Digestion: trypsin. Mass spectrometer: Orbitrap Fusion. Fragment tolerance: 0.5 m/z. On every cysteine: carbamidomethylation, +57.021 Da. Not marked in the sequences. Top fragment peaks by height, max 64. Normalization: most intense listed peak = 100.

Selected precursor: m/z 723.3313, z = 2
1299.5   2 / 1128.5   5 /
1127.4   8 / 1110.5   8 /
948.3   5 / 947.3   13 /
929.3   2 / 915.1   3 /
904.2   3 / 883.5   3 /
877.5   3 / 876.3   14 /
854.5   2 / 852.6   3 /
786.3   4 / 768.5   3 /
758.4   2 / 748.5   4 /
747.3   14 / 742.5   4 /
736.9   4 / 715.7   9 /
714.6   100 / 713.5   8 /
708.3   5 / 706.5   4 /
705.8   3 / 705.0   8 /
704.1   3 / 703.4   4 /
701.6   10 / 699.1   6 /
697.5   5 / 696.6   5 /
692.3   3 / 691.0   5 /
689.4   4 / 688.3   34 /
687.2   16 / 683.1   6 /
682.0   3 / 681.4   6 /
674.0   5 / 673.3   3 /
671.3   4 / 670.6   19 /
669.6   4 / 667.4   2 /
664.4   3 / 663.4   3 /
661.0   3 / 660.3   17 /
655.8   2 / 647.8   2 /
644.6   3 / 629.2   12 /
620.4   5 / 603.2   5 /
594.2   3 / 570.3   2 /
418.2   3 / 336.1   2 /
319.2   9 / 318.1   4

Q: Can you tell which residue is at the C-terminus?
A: K (lysine).

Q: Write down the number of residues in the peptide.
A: 14 amino acid residues.

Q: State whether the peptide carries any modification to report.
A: No modifications to list.

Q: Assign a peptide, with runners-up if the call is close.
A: TSFYAESGGQVGDK, 99%

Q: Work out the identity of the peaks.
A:
714.6: parent-H2O++
660.3: y7
876.3: y9
747.3: y8
947.3: y10
629.2: y12++
319.2: y3
1127.4: b11
1110.5: y11
1128.5: b11 iso1
603.2: y6
948.3: y10 iso1
786.3: b7
318.1: b3-H2O
877.5: y9 iso1
418.2: y4
1299.5: b13
929.3: y10-H2O
570.3: b5
336.1: b3

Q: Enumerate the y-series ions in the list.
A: y3, y4, y6, y7, y8, y9, y10, y11 and y12.

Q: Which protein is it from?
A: Alanine--tRNA ligase (alaS, A0AAC9QT51), residues 497 to 510.

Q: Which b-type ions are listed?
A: b3, b5, b7, b11 and b13.